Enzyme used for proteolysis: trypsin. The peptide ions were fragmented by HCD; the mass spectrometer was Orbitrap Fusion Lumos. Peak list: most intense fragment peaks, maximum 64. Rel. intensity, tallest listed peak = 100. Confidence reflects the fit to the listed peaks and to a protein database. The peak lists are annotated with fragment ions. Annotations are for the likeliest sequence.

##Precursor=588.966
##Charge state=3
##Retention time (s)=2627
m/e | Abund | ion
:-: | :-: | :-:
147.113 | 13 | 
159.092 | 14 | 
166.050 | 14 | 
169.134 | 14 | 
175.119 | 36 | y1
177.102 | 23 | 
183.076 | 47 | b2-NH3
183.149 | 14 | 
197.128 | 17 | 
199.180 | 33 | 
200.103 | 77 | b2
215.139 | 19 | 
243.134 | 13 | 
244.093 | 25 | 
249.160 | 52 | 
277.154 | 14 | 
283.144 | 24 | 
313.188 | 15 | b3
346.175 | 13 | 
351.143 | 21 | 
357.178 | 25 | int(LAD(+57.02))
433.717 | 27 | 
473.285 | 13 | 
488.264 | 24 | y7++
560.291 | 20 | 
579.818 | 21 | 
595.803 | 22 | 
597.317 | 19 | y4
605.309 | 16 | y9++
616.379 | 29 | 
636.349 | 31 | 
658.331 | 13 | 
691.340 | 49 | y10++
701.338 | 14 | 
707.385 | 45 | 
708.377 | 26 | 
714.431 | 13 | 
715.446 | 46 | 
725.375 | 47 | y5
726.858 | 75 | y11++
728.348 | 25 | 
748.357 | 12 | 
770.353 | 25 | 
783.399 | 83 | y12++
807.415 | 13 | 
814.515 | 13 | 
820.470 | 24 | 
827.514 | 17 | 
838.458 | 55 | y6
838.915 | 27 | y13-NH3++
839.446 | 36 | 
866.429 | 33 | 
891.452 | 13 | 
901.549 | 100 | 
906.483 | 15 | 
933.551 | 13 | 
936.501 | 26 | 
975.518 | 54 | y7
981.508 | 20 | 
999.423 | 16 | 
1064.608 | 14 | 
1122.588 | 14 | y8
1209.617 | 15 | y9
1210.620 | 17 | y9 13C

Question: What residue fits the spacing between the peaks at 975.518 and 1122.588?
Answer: A gap of 147.070 fits phenylalanine (F), residue mass 147.068.

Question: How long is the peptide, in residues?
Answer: Number of residues: 14.

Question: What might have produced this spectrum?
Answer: AQLAD(+57.02)SFHLQQFFR (0.90)

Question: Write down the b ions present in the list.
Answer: b2 and b3.

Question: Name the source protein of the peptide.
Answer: Spectrin alpha chain, non-erythrocytic 1 (SPTAN1, Q13813), residues 567 to 580.

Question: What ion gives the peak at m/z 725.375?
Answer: The signal at m/z 725.375 is annotated y5: the last 5 residues (QQFFR), charge 1+.

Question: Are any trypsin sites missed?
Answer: None were missed.